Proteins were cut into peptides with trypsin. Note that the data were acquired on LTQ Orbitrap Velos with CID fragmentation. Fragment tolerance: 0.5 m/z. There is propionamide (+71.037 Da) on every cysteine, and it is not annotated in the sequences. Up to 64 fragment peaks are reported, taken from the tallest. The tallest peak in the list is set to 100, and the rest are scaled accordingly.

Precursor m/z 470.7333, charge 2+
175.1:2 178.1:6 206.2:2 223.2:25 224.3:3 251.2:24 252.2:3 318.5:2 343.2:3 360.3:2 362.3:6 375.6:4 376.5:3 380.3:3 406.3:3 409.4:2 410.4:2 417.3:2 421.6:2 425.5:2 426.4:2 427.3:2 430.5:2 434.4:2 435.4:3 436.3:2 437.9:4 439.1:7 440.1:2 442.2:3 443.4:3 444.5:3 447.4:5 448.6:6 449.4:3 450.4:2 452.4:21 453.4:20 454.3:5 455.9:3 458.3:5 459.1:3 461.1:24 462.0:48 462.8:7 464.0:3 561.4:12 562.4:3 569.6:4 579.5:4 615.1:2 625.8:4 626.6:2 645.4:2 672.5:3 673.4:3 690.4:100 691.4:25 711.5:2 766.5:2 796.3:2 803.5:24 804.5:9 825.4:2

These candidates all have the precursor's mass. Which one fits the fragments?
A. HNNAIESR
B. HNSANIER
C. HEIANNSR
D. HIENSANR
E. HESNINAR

Candidate D: HIENSANR.

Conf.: 0.99
Matched peaks: 223.2 is a2 | 251.2 is b2 | 343.2 is y3-NH3 | 360.3 is y3 | 362.3 is b3-H2O | 380.3 is b3 | 462.0 is precursor-H2O 2+ | 561.4 is y5 | 562.4 is y5 isotope | 690.4 is y6 | 691.4 is y6 isotope | 766.5 is b7 | 803.5 is y7 | 804.5 is y7 isotope